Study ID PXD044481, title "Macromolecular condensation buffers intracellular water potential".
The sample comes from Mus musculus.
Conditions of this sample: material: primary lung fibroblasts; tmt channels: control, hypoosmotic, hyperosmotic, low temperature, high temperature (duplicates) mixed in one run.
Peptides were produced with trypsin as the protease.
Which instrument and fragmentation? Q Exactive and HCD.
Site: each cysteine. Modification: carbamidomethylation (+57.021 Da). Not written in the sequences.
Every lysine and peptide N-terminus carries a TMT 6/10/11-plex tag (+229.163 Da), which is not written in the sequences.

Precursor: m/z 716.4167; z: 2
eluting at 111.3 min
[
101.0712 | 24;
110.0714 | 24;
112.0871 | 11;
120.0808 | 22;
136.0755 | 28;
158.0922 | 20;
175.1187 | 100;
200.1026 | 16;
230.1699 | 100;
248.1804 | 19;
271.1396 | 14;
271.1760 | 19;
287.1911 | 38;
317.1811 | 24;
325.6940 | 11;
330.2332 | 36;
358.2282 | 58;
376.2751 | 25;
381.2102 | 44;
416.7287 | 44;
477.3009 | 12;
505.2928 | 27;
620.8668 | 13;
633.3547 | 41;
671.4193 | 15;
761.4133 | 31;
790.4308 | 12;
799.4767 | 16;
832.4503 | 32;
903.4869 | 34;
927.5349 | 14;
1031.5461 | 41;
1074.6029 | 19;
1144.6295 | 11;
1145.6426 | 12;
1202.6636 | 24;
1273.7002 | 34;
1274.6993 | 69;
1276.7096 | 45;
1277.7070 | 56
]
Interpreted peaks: intact tag 230.1699, y1 175.1187, b2 358.2282, b4 633.3547, b8 1031.5461, b1 287.1911, a2 330.2332, b7 903.4869, b6 832.4503, b5 761.4133, b3 505.2928, imm Q 101.0712, imm F 120.0808, y1-NH3 158.0922, y9 1074.6029, y2-NH3 271.1760, int QA 200.1026, y7 799.4767, y6 671.4193, int QAA 271.1396, y8 927.5349, y10 1145.6426, a3 477.3009, imm R-NH3 112.0871, b9 1144.6295
Likeliest peptide: GAFQQAAQILR, secure
PTMs: only the fixed ones
Precursor mass error: -0.6 ppm
Bonds covered: 10 of 10
Precursor neutral mass: 1430.819 Da
Stretches of unproven order: none